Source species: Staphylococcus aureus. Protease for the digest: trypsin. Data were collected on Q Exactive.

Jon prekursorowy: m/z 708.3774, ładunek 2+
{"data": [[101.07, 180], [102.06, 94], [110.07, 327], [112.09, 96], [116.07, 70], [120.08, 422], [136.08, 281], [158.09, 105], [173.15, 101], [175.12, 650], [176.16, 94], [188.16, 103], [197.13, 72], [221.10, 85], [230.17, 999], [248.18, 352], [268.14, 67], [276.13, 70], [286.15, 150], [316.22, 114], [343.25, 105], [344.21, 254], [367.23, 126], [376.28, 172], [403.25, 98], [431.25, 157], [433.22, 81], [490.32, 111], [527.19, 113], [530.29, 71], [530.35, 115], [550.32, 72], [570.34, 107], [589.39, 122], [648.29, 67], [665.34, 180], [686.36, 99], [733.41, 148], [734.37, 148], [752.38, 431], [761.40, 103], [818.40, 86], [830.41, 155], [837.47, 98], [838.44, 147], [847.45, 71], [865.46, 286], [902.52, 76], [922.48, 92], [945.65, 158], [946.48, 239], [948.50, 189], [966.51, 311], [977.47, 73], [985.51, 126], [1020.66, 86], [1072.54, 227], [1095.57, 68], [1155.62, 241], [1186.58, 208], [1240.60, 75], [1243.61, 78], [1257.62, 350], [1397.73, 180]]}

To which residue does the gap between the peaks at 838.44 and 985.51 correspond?
Peak-to-peak difference 147.07; matches phenylalanine (F), residue mass 147.07.

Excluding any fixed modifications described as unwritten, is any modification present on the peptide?
Yes. Present: a TMT 6/10/11-plex tag on the N-terminus.

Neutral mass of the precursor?
1414.740 Da, found by subtracting 1.00728 from the m/z and multiplying the difference by 2.

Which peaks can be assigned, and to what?
175.12  y1 +R
838.44  y7
985.51  y8 +F
1072.54  y9 +S
344.21  b1 +[+229.1629]-N
431.25  b2 +S
665.34  b4 +FS
752.38  b5 +S
865.46  b6 +L
966.51  b7 +T
158.09  y1-NH3
286.15  y2-NH3
433.22  y3-NH3
734.37  b5-H2O
847.45  b6-H2O
948.50  b7-H2O
1095.57  b8-H2O
316.22  a1
403.25  a2
550.32  a3
837.47  a6
276.13  int(FQ)
101.07  immonium Q
112.09  immonium R-NH3
120.08  immonium F
230.17  cleaved tag

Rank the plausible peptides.
[+229.1629]-NSFSSLTFQR (prob. 0.99)